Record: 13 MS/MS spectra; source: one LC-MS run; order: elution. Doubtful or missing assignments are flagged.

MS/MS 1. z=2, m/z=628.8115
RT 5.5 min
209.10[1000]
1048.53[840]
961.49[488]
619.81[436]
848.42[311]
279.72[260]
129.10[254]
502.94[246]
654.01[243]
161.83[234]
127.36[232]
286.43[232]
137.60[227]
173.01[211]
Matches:
* AHSLASNNDSLK - 0.90
Theoretical neutral mass: 1255.6157 Da
Error: -5.7 ppm
Bonds covered: 3 of 11
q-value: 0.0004
Taxon: Eubacterium maltosivorans
Observed mass: 1255.608 Da
Fragment ions:
129.10 y1-H2O+
209.10 b2+
619.81 precursor-H2O++
848.42 y8+
961.49 y9+
1048.53 y10+

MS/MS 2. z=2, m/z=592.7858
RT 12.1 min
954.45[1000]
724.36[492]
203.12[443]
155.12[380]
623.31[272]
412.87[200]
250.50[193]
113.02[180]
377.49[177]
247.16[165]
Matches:
* VMTETGEYVR - 0.90
Theoretical neutral mass: 1183.5543 Da
Error: +2.3 ppm
Bonds covered: 3 of 9
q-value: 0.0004
Taxon: Eubacterium maltosivorans
Observed mass: 1183.557 Da
Fragment ions:
203.12 a2+
623.31 y5+
724.36 y6+
954.45 y8+

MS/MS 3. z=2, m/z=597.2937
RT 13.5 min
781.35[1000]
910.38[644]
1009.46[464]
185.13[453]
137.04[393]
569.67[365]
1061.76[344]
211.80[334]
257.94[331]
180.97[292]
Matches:
* LAVEYEDAQR - 0.90
Theoretical neutral mass: 1192.5724 Da
Error: +0.4 ppm
Bonds covered: 3 of 9
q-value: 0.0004
Taxon: Eubacterium maltosivorans
Observed mass: 1192.573 Da
Fragment ions:
185.13 b2+
781.35 y6+
910.38 y7+
1009.46 y8+

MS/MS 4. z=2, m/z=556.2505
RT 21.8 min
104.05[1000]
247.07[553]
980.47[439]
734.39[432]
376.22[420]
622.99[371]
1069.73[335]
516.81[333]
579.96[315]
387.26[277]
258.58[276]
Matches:
* MDMNMLTQK - 0.99
Theoretical neutral mass: 1110.4872 Da
Error: -0.7 ppm
Bonds covered: 4 of 8
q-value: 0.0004
Taxon: Eubacterium maltosivorans
Observed mass: 1110.486 Da
Fragment ions:
104.05 imm M
247.07 b2+
376.22 y3+
734.39 y6+
980.47 y8+

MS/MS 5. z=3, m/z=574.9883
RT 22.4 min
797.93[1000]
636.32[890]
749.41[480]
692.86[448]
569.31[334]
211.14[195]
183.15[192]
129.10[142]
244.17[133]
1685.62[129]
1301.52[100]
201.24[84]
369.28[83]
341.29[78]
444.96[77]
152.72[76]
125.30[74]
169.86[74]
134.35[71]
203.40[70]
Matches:
* KPILPSAEEIEANRR - 0.90
Theoretical neutral mass: 1721.9424 Da
Error: +0.4 ppm
Bonds covered: 4 of 14
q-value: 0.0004
Taxon: Eubacterium maltosivorans
Observed mass: 1721.943 Da
Fragment ions:
183.15 internal PI-CO
211.14 internal PI
569.31 precursor-NH3+++
636.32 y11++
692.86 y12++
749.41 y13++
797.93 y14++

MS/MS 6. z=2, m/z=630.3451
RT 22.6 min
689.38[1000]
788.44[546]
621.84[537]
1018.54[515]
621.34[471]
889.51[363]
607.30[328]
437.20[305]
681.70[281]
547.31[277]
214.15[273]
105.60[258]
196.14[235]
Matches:
* QLETVAALASEK - 0.90
Theoretical neutral mass: 1258.6769 Da
Error: -1.0 ppm
Bonds covered: 5 of 11
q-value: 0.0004
Taxon: Eubacterium maltosivorans
Observed mass: 1258.676 Da
Fragment ions:
214.15 a2+
547.31 y5+
621.34 precursor-H2O++
621.84 precursor-NH3++
689.38 y7+
788.44 y8+
889.51 y9+
1018.54 y10+

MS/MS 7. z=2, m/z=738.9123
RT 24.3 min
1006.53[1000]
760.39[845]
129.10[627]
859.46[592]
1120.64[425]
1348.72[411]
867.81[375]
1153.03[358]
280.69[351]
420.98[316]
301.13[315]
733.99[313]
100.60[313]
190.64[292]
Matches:
* KTQLFVITDNAAR - 0.90
Theoretical neutral mass: 1475.8096 Da
Error: +0.3 ppm
Bonds covered: 4 of 12
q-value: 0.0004
Taxon: Eubacterium maltosivorans
Observed mass: 1475.810 Da
Fragment ions:
760.39 y7+
859.46 y8+
1006.53 y9+
1348.72 y12+

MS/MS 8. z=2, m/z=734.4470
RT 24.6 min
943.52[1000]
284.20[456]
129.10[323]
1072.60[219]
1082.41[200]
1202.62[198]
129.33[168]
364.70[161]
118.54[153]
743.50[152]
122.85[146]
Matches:
* VLALKPDATLAVTR - 0.60
* anything else - 0.40
Observed mass: 1466.879 Da
Fragment ions:
284.20 b3+
943.52 y9+

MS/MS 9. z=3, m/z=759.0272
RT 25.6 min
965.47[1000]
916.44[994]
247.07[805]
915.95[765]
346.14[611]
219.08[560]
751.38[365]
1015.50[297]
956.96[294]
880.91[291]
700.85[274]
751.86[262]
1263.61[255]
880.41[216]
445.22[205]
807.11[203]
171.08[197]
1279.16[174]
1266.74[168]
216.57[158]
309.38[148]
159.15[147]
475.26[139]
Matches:
* DMVVAEETHGEDGLGGVKFER - 0.90
Theoretical neutral mass: 2274.0587 Da
Error: +0.5 ppm
Bonds covered: 7 of 20
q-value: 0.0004
Taxon: Eubacterium maltosivorans
Observed mass: 2274.060 Da
Fragment ions:
219.08 a2+
247.07 b2+
346.14 b3+
700.85 y13++
751.38 y14++
880.41 y16++
880.91 y16++ isotope
915.95 y17++
956.96 y18-NH3++
965.47 y18++
1263.61 y12+

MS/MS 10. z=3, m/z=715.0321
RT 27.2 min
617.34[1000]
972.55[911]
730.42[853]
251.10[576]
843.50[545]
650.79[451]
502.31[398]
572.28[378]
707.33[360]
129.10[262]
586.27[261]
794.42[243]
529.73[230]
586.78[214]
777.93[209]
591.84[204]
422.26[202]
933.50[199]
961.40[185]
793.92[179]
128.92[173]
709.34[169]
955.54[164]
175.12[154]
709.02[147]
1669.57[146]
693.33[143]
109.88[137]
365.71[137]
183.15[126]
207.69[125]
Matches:
* DYSSHKENPLELLDAQKR - 0.90
Theoretical neutral mass: 2142.0705 Da
Error: +1.8 ppm
Bonds covered: 8 of 17
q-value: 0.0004
Taxon: Eubacterium maltosivorans
Observed mass: 2142.074 Da
Fragment ions:
175.12 y1+
251.10 a2+
365.71 y6++
422.26 y7++
502.31 y4+
529.73 b9++
586.27 b10++
591.84 y10++
617.34 y5+
650.79 b11++
707.33 b12++
709.02 precursor-H2O+++
709.34 precursor-NH3+++
730.42 y6+
843.50 y7+
961.40 b8+
972.55 y8+

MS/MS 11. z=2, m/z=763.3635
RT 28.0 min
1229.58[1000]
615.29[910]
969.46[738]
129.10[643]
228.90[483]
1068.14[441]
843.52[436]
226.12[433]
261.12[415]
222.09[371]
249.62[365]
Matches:
* GAPAPYWGYYQPR - 0.90
Theoretical neutral mass: 1524.7150 Da
Error: -1.7 ppm
Bonds covered: 3 of 12
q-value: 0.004
Taxon: Eubacterium maltosivorans
Observed mass: 1524.712 Da
Fragment ions:
226.12 b3+
261.12 internal PY
615.29 y9++
969.46 y7+
1229.58 y9+

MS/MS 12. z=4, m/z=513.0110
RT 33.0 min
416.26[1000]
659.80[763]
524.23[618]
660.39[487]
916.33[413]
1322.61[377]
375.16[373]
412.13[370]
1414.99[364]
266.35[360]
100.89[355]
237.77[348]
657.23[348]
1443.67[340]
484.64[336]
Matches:
* DHTAHLQDELTGAMIGLAR - 0.60
* anything else - 0.40
Observed mass: 2048.015 Da
Fragment ions:
416.26 y4+
524.23 b9++
659.80 b12++
660.39 y6+

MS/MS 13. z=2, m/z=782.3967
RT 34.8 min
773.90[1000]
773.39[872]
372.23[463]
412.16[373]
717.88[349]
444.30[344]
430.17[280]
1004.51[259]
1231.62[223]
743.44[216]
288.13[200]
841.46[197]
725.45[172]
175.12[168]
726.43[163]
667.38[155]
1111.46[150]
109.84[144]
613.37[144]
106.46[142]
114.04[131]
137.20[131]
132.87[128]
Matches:
* EWNLYDLADRIR - 0.90
Theoretical neutral mass: 1562.7841 Da
Error: -3.4 ppm
Bonds covered: 5 of 11
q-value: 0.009
Taxon: Eubacterium maltosivorans
Observed mass: 1562.779 Da
Fragment ions:
175.12 y1+
288.13 a2+
372.23 y6++
412.16 b3-H2O+
430.17 b3+
444.30 y3+
717.88 y11++
743.44 y6+
773.39 precursor-H2O++
773.90 precursor-H2O++ isotope
841.46 y7-NH3+
1004.51 y8-NH3+

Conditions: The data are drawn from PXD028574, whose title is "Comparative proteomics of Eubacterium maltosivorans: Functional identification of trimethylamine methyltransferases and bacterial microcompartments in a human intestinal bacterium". Biological source: Eubacterium maltosivorans. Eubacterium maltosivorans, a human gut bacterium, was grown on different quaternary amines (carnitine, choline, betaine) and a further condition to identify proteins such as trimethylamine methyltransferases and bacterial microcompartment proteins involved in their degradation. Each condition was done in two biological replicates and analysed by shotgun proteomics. Sample conditions: material: cells; medium: basal medium with 2.5 g/L peptone and 2.5 g/L yeast extract; time: late exponential phase. Digest: trypsin. Acquisition: HCD on Orbitrap Exploris 480.